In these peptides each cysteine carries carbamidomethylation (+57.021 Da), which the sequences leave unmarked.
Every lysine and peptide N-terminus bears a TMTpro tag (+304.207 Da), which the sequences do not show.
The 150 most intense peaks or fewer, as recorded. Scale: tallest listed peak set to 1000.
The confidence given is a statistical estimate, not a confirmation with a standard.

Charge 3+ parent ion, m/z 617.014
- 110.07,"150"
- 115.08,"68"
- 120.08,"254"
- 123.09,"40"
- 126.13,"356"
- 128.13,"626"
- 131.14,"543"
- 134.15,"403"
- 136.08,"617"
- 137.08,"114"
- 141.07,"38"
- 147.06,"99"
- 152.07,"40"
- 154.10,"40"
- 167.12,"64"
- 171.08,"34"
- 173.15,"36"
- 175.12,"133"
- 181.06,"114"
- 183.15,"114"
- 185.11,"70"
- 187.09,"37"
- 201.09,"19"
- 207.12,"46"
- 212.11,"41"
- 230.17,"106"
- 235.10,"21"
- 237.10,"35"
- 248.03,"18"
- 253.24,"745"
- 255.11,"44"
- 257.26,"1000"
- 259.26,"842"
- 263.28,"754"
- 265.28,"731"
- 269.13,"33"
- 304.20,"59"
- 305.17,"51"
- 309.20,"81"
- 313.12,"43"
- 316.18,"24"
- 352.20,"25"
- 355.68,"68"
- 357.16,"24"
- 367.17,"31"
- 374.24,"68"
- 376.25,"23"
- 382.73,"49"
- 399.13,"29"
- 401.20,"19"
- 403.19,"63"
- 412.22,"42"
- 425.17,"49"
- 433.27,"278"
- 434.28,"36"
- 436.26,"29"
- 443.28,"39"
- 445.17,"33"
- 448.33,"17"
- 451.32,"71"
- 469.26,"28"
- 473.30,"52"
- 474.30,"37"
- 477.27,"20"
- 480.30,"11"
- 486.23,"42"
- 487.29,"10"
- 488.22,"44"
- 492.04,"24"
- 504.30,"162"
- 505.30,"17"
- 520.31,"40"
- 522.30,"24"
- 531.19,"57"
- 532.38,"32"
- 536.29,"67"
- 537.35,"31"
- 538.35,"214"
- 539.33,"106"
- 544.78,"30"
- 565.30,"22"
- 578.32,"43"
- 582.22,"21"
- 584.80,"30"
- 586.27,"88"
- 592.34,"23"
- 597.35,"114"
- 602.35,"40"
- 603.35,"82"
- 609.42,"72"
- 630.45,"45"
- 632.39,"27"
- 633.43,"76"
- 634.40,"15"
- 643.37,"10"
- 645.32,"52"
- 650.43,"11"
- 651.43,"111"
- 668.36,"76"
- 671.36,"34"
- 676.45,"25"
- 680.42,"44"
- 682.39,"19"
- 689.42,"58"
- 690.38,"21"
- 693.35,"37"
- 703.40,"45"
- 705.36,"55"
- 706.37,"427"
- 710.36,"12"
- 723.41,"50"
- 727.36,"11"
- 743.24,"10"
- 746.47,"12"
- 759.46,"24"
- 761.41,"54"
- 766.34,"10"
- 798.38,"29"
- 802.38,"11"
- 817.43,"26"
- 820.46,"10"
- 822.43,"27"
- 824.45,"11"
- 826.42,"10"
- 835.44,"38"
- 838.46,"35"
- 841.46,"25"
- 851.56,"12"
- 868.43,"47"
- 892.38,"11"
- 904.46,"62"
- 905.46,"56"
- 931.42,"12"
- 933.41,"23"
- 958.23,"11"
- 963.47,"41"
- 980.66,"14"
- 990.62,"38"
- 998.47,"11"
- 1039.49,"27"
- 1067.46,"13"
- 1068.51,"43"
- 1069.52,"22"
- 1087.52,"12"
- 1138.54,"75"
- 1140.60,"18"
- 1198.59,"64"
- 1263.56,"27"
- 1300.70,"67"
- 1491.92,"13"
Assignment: QASDYESLISK
Posterior probability: 98%
Modified residues: only the fixed ones
Formula: C69[13C]14H135N15[15N]4O27
Theoretical neutral mass: 1848.0126 Da
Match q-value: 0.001
Marked peaks: 451.32: y1, 538.35: y2, 651.43: y3, 851.56: y5, 504.30: b2, 706.37: b4, 998.47: b6, 1198.59: b8, 633.43: y3-H2O, 136.08: imm Y, 126.13: tag reporter, 128.13: tag reporter, 131.14: tag reporter, 134.15: tag reporter, 137.08: imm Y M+1, 505.30: b2 M+1

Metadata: Sample origin: Cricetulus griseus. Experimental condition: run type: fraction series; strain: CHO-K1 GS; material: cells; extract: tryptic peptides, high pH reversed-phase fraction; fraction: fraction 2. Proteins were digested with trypsin. These spectra were measured on timsTOF Pro.